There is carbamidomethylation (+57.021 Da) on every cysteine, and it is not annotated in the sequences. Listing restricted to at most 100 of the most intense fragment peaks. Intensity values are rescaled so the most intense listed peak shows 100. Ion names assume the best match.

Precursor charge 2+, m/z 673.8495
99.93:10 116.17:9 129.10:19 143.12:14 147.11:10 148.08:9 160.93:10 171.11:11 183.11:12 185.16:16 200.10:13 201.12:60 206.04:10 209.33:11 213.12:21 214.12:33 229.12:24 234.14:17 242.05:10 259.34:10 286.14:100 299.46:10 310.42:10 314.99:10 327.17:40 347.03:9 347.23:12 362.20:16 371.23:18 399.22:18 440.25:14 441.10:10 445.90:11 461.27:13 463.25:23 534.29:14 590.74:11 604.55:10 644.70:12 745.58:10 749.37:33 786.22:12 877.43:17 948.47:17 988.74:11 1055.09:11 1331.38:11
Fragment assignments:
| m/z | ion |
|---|---|
| 286.14 | b3 |
| 201.12 | a2 |
| 749.37 | y7 |
| 229.12 | b2 |
| 463.25 | y4 |
| 129.10 | y1-18 |
| 399.22 | b4 |
| 371.23 | a4 |
| 948.47 | y9 |
| 877.43 | y8 |
| 362.20 | y3 |
| 143.12 | int LG-28 |
| 534.29 | y5 |
| 200.10 | int AQ |
| 171.11 | int LG |
| 147.11 | y1 |
First choice: DLGLAQNTATNTK (99%)
Modified residues: none; Molecular formula: C55H95N17O22; Theoretical neutral mass: 1345.6838 Da; Error: +0.5 ppm; Share of listed intensity explained: 50%; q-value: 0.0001; Measured neutral mass: 1345.684 Da; Order taken from the database: D1-L2, N7-T8, N11-T12

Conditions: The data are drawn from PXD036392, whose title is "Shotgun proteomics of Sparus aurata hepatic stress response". The sample derives from Sparus aurata. Digestion was done with trypsin. The measurements were made on Q Exactive.